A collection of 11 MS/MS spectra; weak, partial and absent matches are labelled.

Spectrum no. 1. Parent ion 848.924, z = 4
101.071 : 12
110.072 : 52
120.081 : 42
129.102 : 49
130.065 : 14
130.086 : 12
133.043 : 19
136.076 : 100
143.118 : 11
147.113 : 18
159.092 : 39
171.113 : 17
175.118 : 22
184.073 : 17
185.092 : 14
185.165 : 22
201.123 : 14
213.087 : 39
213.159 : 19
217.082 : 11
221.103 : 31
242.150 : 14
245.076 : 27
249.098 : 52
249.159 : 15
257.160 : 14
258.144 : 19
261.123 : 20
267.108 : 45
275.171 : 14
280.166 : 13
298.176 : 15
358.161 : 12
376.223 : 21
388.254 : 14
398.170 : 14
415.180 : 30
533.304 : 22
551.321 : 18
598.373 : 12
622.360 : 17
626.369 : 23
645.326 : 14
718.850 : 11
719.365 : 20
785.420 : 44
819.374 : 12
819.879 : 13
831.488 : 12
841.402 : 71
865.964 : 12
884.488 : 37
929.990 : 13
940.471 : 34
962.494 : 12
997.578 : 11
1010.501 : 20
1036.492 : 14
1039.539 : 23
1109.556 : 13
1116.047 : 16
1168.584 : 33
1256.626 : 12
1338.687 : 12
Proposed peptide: LVYIHPSSPLAHLSVDEC(cam)PDYIVYAYLQK as its M+2 isotope (90%)
PTMs: carbamidomethylation on C18
From protein: RNA helicase (NCU03808, Q1K7G4)
Residues whose order the peaks leave open: L1-V2, I4-H5, P6-E17, C18-D20
What each peak is: immonium Q at 101.071, immonium H at 110.072, y(1)-H2O at 129.102, y(1)-NH3 at 130.086, immonium C(cam) at 133.043, immonium Y at 136.076, y(1) at 147.113, a(2) at 185.165, b(2) at 213.159, y(2)-H2O at 257.160, y(2)-NH3 at 258.144, y(2) at 275.171, internal-SPL-H2O at 280.166, internal-SPL at 298.176, b(3) at 376.223, y(3) at 388.254, internal-YAY at 398.170, y(4) at 551.321, a(5) at 598.373, y(5) at 622.360, b(5) at 626.369, y(6) at 785.420, y(7) at 884.488, b(17)(2+) at 929.990, y(8) at 997.578, b(27)(3+) at 1039.539, b(20)(2+) at 1116.047

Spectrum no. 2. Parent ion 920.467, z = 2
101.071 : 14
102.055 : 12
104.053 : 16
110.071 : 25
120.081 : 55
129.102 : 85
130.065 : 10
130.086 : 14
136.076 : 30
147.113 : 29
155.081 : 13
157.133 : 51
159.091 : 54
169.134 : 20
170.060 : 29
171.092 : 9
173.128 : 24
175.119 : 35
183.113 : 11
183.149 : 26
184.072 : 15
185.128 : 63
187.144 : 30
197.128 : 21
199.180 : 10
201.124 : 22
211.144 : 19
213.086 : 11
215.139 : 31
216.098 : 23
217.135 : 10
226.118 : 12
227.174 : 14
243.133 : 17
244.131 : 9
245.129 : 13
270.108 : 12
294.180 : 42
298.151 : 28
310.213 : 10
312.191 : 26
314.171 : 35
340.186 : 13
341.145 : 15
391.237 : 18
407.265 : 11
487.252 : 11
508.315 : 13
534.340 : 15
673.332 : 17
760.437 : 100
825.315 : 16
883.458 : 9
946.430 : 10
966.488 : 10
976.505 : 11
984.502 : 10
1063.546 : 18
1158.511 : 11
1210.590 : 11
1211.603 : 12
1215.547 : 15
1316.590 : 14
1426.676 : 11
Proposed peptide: ALEVSGAFSTDPELFVR as its M+2 isotope (99%)
PTMs: none
From protein: Nuclear pore complex subunit Nup192 (NCU00273, Q7RZU0)
Residues whose order the peaks leave open: A1-L2, V4-F8, T10-D11, P12-E13, L14-V16
What each peak is: immonium E at 102.055, immonium F at 120.081, a(2) at 157.133, y(1) at 175.119, b(2) at 185.128, internal-SGA at 216.098, internal-VSG-H2O at 226.118, internal-VSG at 244.131, b(3) at 314.171, internal-PEL at 340.186, internal-PELF at 487.252, y(4) at 534.340, y(6) at 760.437, y(8) at 976.505, y(9) at 1063.546

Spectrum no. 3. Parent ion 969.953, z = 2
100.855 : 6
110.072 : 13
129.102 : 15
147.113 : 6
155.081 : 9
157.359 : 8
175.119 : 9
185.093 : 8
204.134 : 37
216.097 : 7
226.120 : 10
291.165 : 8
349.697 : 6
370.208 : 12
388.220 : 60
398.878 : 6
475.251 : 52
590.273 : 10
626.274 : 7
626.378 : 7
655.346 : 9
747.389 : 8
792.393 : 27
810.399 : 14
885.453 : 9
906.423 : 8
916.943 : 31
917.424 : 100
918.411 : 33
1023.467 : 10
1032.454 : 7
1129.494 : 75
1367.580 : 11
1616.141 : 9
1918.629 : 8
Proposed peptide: ATASQLTHPDPTEDSPSGK (99%)
PTMs: none
From protein: Acetylornithine aminotransferase, mitochondrial (arg-8, Q9P3I3)
Residues whose order the peaks leave open: A1-H8, P11-E13
What each peak is: immonium H at 110.072, y(1)-H2O at 129.102, y(1) at 147.113, b(2)-H2O at 155.081, internal-SP at 185.093, y(2) at 204.134, internal-SQ at 216.097, b(3)-H2O at 226.120, y(3) at 291.165, y(4)-H2O at 370.208, y(4) at 388.220, y(5) at 475.251, y(6) at 590.273, b(7)-H2O at 655.346, b(8)-H2O at 792.393, b(8) at 810.399, y(9) at 917.424, y(10) at 1032.454, y(11) at 1129.494

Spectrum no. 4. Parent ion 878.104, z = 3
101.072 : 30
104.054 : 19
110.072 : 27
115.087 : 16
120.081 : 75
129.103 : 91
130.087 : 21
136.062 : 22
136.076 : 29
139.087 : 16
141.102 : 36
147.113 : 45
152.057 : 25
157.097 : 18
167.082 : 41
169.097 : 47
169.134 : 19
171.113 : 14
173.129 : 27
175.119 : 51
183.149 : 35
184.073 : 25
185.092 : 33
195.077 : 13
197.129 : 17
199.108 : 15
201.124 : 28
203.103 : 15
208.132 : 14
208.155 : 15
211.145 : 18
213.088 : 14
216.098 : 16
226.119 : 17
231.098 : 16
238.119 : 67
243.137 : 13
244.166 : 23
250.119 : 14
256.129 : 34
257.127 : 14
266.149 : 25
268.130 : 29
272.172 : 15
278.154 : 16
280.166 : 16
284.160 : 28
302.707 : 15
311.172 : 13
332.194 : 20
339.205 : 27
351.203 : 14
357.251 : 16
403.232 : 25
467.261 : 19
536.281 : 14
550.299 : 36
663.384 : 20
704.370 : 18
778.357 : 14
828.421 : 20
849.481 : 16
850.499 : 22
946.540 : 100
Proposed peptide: TEPLQQSPAPSTPAS(ph)LPSVIFAGQK as its M+1 isotope (25%) / TEPLQQS(ph)PAPSTPASLPSVIFAGQK as its M+1 isotope (20%) / TEPLQQSPAPST(ph)PASLPSVIFAGQK as its M+1 isotope (20%) / TEPLQQSPAPS(ph)TPASLPSVIFAGQK as its M+1 isotope (10%)
Too few site-determining ions to place the modification firmly.
What each peak is for the leading candidate: immonium Q at 101.072, immonium F at 120.081, y(1)-H2O at 129.103, y(1)-NH3 at 130.087, y(1) at 147.113, a(2) at 203.103, b(2)-H2O at 213.088, b(2) at 231.098, internal-SPA-H2O at 238.119, internal-SPA at 256.129, internal-AGQ at 257.127, internal-PAP at 266.149, internal-PSV at 284.160, y(3) at 332.194, internal-PLQ at 339.205, y(4) at 403.232, internal-PLQQ at 467.261, y(5) at 550.299, y(6) at 663.384, y(8) at 849.481, y(9) at 946.540

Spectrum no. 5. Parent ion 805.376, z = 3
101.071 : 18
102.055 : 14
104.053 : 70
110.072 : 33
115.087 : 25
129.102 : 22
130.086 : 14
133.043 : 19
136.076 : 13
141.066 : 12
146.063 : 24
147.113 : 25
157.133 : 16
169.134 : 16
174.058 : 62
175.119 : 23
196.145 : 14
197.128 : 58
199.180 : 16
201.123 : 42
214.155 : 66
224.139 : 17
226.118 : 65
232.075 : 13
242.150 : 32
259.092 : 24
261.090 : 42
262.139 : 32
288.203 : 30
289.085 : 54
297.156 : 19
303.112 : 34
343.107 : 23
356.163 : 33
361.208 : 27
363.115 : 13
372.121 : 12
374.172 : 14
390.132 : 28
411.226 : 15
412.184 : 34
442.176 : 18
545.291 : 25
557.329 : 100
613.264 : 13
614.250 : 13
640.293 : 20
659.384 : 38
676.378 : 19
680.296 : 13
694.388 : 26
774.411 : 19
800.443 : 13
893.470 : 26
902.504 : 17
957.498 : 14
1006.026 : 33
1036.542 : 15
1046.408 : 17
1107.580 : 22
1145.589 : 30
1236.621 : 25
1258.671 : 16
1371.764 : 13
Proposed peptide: QLMEEMC(cam)AAIEANDIHPVVDK as its M+1 isotope (90%)
PTMs: carbamidomethylation on C7
From protein: Zinc-containing alcohol dehydrogenase (mig-6, Q7S0R4)
Residues whose order the peaks leave open: Q1-L2, M3-I10, N13-I15, P17-V18
What each peak is: a(1) at 101.071, immonium E at 102.055, immonium M at 104.053, immonium H at 110.072, y(1)-H2O at 129.102, y(1)-NH3 at 130.086, immonium C(cam) at 133.043, y(1) at 147.113, a(2) at 214.155, b(2)-H2O at 224.139, b(2) at 242.150, y(2) at 262.139, internal-C(cam)AA at 303.112, b(3)-NH3 at 356.163, y(3) at 361.208, internal-MC(cam)A at 363.115, internal-MEE-H2O at 372.121, internal-LME at 374.172, internal-MEE at 390.132, internal-PVVD at 411.226, y(10)-H2O(2+) at 545.291, y(5) at 557.329, b(5)-H2O at 613.264, b(5)-NH3 at 614.250, y(6)-H2O at 676.378, y(6) at 694.388, y(9) at 1036.542, b(9)-H2O at 1046.408, y(10) at 1107.580, y(11) at 1236.621

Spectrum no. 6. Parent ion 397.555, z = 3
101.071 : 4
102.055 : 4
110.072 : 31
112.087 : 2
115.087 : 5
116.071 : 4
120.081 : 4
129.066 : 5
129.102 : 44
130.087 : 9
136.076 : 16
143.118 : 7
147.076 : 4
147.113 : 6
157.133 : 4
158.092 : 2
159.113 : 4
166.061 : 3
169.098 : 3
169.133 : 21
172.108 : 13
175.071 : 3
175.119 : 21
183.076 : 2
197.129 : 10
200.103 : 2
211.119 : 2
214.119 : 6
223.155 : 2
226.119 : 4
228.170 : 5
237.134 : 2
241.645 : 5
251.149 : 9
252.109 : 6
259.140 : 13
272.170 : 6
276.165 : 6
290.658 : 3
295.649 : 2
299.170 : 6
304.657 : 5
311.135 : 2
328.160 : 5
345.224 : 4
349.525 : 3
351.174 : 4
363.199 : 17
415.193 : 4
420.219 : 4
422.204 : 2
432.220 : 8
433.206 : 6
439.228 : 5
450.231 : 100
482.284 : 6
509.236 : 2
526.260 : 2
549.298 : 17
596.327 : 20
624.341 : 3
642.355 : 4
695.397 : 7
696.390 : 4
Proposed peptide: VKVNNSVSSSR(me) (40%)
What each peak is: y(1)-NH3 at 172.108, b(2) at 228.170, y(2)-NH3 at 259.140, y(2) at 276.165, internal-VNN at 328.160, y(3) at 363.199, internal-VNNS at 415.193, y(4)-H2O at 432.220, y(4)-NH3 at 433.206, y(4) at 450.231, y(5) at 549.298, b(6)-H2O at 624.341, b(6) at 642.355

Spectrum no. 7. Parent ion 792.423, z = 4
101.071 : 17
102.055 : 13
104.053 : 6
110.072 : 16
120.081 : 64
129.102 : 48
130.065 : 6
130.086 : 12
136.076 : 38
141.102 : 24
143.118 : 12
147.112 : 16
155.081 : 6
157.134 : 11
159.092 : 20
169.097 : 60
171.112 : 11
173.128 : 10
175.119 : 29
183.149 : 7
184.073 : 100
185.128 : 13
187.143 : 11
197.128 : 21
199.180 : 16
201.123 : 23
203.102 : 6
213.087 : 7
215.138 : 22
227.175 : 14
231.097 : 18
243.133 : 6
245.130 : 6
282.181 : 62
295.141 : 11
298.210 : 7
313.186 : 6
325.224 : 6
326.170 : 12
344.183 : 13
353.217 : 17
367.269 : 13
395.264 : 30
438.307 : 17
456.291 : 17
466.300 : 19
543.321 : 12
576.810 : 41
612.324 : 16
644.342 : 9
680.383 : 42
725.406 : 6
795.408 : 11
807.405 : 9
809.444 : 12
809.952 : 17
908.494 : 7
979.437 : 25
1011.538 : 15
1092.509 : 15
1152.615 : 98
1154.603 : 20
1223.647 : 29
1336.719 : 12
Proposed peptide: SYKVDEEAGLLTELPALLAPFLDHSPAIR as its M+1 isotope (90%)
PTMs: none
From protein: Sec39 domain-containing protein (NCU01361, Q7RUD6)
Residues whose order the peaks leave open: S1-G9, L11-L14, P15-A16, P20-F21, P26-I28
What each peak is: immonium E at 102.055, immonium H at 110.072, immonium F at 120.081, immonium Y at 136.076, y(1) at 175.119, internal-LPA at 282.181, internal-ALL at 298.210, internal-LTE-H2O at 326.170, internal-LTE at 344.183, internal-LPAL at 395.264, y(4) at 456.291, internal-PALLA at 466.300, y(5) at 543.321, y(10)(2+) at 576.810, y(11)(2+) at 612.324, y(6) at 680.383, y(13)(2+) at 725.406, y(7) at 795.408, y(15)(2+) at 809.444, y(15)(2+)+i at 809.952, y(8) at 908.494, b(9) at 979.437, b(10) at 1092.509, y(10) at 1152.615, y(11) at 1223.647, y(12) at 1336.719

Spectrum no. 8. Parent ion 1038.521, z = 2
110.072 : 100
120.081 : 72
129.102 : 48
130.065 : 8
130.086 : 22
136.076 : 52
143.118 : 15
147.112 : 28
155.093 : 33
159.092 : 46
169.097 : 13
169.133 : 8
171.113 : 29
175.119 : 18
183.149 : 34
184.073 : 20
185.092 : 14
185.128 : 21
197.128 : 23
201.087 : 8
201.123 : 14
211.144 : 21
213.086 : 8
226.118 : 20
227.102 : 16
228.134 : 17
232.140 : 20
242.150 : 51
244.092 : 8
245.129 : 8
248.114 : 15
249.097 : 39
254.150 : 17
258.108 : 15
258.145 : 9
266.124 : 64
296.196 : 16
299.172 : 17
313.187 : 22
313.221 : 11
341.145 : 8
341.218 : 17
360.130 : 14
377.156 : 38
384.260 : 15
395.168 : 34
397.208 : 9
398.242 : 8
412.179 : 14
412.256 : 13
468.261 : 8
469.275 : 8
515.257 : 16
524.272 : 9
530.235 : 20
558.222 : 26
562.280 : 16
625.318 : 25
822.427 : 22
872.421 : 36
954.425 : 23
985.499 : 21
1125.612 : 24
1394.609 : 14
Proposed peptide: HQEYPIGEWLFLSDNVK as its M+1 isotope (99%)
PTMs: none
From protein: Enolase-phosphatase E1 (utr4, Q7SBS7)
Residues whose order the peaks leave open: H1-Q2, P5-E8, F11-L12, S13-V16
What each peak is: immonium H at 110.072, immonium F at 120.081, y(1)-H2O at 129.102, y(1)-NH3 at 130.086, immonium Y at 136.076, internal-IG-CO at 143.118, y(1) at 147.112, immonium W at 159.092, internal-IG at 171.113, internal-PI-CO at 183.149, internal-LS at 201.123, internal-PI at 211.144, b(2)-H2O at 248.114, b(2)-NH3 at 249.097, internal-QE at 258.108, b(2) at 266.124, b(3)-H2O at 377.156, b(3) at 395.168, internal-PIGE at 397.208, y(8)(2+) at 468.261, a(4) at 530.235, b(4) at 558.222, y(5) at 562.280, y(7) at 822.427, b(8) at 954.425

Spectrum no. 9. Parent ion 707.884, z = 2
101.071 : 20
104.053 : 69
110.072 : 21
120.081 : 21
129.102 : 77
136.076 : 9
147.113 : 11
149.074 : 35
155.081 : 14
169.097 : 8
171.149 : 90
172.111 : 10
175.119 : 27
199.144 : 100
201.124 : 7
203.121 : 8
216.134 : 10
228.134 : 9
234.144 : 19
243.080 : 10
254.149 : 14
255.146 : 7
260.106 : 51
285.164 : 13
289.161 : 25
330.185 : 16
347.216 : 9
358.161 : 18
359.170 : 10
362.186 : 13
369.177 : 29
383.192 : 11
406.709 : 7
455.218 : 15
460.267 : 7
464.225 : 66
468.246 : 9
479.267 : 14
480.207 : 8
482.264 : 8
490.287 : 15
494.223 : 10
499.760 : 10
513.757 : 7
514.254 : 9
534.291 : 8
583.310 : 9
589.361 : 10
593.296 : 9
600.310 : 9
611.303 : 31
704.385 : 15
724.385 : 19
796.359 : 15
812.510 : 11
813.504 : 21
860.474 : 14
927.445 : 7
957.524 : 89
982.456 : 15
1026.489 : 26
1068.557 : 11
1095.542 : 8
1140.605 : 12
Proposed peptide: VVMQPGVDVE(me)ISK (60%)
What each peak is: immonium Q at 101.071, immonium M at 104.053, y(1)-H2O at 129.102, y(1) at 147.113, a(2) at 171.149, b(2) at 199.144, y(2)-H2O at 216.134, y(2) at 234.144, internal-PGV at 254.149, b(3) at 330.185, internal-DVE(me) at 358.161, internal-PGVD at 369.177, internal-PGVDV at 468.246, y(9)(2+) at 479.267, y(4) at 490.287, y(10)-H2O(2+) at 534.291, y(5) at 589.361, y(11)-NH3(2+) at 600.310, internal-PGVDVE(me) at 611.303, y(6) at 704.385, y(8) at 860.474, y(9) at 957.524

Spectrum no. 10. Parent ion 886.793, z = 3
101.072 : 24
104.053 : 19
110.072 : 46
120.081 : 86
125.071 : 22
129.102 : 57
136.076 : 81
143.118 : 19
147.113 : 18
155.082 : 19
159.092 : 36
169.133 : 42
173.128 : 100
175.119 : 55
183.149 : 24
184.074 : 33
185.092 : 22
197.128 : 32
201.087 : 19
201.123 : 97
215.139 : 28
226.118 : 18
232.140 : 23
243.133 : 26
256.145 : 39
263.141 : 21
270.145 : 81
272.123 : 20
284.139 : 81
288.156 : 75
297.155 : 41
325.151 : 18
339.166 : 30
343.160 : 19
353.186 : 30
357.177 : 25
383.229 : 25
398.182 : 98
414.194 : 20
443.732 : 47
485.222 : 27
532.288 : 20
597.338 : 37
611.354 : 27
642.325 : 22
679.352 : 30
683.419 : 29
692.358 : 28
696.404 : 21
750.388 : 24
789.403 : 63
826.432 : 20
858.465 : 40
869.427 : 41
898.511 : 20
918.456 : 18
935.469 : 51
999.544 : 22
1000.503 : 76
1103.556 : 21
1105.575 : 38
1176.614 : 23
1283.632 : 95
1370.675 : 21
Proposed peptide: EAAAAAGTLPAQSTGLAAGLGQAFSNVGR as its M+1 isotope (90%)
PTMs: none
From protein: Protein transporter sec72 (NCU07658, Q7SAX4)
Residues whose order the peaks leave open: E1-A2, A6-A17, G19-L20, G21-Q22, S25-V27
What each peak is: immonium Q at 101.072, immonium F at 120.081, y(1) at 175.119, b(2) at 201.087, y(2) at 232.140, b(3) at 272.123, b(4)-H2O at 325.151, b(4) at 343.160, b(5) at 414.194, y(5) at 532.288, y(6) at 679.352, y(7) at 750.388, y(9) at 935.469, y(11) at 1105.575, y(12) at 1176.614

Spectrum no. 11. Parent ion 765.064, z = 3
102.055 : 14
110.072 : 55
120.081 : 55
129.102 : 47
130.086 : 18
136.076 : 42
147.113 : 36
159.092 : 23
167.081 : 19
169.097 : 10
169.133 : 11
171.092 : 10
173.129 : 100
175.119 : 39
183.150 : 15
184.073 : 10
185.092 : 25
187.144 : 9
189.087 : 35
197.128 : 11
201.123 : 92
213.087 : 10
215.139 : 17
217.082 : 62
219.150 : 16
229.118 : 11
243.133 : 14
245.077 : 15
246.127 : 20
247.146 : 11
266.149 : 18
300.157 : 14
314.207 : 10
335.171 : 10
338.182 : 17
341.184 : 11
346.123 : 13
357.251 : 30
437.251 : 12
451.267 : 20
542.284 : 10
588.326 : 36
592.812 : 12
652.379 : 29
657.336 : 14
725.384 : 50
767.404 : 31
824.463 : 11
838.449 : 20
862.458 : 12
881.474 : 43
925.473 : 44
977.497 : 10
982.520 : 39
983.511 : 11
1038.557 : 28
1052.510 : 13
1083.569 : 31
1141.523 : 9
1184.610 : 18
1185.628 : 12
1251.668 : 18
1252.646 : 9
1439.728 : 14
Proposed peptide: SLLEGAPSVGMGGVISAN(deam)GTHPIK (90%)
PTMs: deamidation on N18
From protein: KH domain RNA-binding protein (NCU06251, U9W326)
Residues whose order the peaks leave open: S1-L2, E4-V9, G10-M11, G12-V14, G19-H21, P22-I23
What each peak is: immonium E at 102.055, immonium H at 110.072, y(1)-H2O at 129.102, y(1)-NH3 at 130.086, y(1) at 147.113, a(2) at 173.129, b(2) at 201.123, internal-LEG at 300.157, b(3) at 314.207, internal-PSVG at 341.184, y(3) at 357.251, y(6) at 652.379, y(7) at 767.404, y(8) at 838.449, y(9) at 925.473, y(10) at 1038.557, y(13) at 1251.668, y(15) at 1439.728

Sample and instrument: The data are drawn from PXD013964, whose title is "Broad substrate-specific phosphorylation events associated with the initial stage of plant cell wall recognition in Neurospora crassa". Sample source (organism): Neurospora crassa. enzyme=trypsin. Source instrument: Q Exactive.